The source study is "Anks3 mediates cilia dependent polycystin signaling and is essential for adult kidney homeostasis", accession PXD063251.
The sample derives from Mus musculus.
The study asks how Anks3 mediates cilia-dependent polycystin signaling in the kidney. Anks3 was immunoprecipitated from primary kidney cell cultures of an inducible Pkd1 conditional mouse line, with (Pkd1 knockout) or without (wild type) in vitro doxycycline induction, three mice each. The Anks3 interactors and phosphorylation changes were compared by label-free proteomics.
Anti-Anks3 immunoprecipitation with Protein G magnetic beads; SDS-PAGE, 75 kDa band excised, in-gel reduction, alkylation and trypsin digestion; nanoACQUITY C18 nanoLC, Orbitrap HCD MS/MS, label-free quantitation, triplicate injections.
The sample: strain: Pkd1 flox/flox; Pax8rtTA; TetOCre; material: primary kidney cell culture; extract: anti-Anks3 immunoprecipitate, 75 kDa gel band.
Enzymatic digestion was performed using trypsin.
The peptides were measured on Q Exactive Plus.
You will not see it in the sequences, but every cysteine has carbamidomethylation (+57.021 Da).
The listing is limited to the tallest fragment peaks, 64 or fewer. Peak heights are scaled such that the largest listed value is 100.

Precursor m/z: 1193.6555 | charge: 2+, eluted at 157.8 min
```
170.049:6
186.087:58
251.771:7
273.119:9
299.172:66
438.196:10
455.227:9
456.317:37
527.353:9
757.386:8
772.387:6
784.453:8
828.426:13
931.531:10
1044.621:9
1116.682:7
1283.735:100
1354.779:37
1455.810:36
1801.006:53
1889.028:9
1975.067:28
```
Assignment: GQLISSPTFTAPAALFGEAAPLVK (prob. 90%)
Mods: none
Formula: C111H176N26O32
Theoretical neutral mass: 2385.2944 Da
Precursor mass error: +0.9 ppm
Intensity explained: 84%
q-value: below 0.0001
From protein: Coiled-coil domain-containing protein 120 (Ccdc120, A2AEV7)
Residues: 5-28
Taxon: Mus musculus
Observed mass: 2385.296 Da
Stretches of unproven order: G1-Q2, P7-T10, P12-A14, G17-A19, P21-K24
Interpreted peaks:
456.317	y4
527.353	y5
784.453	y8
931.531	y9
1044.621	y10
1283.735	y13
1354.779	y14
1801.006	y18
1975.067	y20
186.087	b2
299.172	b3
1455.810	b15